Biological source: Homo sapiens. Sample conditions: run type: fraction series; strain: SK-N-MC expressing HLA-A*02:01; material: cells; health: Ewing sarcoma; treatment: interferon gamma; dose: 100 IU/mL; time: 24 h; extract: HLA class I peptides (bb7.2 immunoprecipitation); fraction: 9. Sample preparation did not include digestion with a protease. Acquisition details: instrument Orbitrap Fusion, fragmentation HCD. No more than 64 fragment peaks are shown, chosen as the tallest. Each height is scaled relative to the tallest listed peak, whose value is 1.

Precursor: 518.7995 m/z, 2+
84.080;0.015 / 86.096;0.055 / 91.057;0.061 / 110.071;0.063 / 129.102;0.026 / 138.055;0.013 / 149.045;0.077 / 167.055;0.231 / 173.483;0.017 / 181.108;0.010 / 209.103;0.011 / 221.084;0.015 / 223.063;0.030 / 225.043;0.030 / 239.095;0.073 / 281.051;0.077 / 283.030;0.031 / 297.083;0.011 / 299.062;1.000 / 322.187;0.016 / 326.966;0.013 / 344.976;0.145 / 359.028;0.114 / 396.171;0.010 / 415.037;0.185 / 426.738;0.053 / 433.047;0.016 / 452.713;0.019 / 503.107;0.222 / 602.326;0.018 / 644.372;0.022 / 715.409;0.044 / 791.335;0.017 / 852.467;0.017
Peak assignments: 86.096: Imm-L/I, 110.071: Imm-H, 322.187: b3, 426.738: y7++, 644.372: y5, 715.409: y6, 852.467: y7
Call: ALHAQVERL
Assignment confidence: 90%
Modified residues: none
Calculated mass: 1035.5825 Da
Precursor mass error: +1.8 ppm
Matched intensity: 10%
Bond coverage: 3 of 8
Protein match: Myb-binding protein 1A (MYBBP1A, Q9BQG0)
Position in protein: 899-907
Neutral mass: 1035.584 Da
Order taken from the database: A1-L2, Q5-L9